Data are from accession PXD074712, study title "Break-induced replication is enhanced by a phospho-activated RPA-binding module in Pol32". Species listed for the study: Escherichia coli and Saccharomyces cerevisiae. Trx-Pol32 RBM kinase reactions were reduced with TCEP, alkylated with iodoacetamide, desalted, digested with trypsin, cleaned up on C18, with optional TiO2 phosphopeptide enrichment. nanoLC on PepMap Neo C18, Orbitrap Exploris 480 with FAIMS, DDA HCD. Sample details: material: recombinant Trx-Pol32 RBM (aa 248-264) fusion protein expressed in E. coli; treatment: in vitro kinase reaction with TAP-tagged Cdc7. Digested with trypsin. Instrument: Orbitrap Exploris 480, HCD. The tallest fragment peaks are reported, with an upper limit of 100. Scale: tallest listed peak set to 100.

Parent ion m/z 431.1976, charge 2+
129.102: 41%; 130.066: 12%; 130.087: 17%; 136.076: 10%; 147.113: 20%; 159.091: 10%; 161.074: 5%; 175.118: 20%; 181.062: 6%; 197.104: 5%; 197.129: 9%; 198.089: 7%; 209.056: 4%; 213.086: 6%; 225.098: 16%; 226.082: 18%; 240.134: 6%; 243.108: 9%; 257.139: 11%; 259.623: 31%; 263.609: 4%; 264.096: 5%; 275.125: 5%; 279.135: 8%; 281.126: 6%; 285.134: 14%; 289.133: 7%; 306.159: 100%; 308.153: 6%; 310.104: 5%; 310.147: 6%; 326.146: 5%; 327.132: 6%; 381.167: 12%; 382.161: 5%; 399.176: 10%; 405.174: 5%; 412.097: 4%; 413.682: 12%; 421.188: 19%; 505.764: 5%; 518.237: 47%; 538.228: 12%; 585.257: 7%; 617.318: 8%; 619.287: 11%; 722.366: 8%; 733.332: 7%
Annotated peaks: 175.118 = y1 +R; 306.159 = y2 +M; 421.188 = y3 +D; 518.237 = y4 +P; 259.623 = y4^2; 619.287 = y5 +T; 310.147 = y5^2; 733.332 = y6 +N; 243.108 = b2 +QN; 289.133 = y2-17; 225.098 = b2-18; 226.082 = b2-17; 326.146 = b3-18; 327.132 = b3-17; 538.228 = b5-18; 213.086 = int(PD)
Proposed peptide: QNTPDMR
Assignment confidence: almost certain, 99%
Alternative assignments: -
Bonds covered: 6 of 6; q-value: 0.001; Neutral mass: 860.381 Da; Cleavage: one end was not made by the enzyme; Residues the ladder does not order: none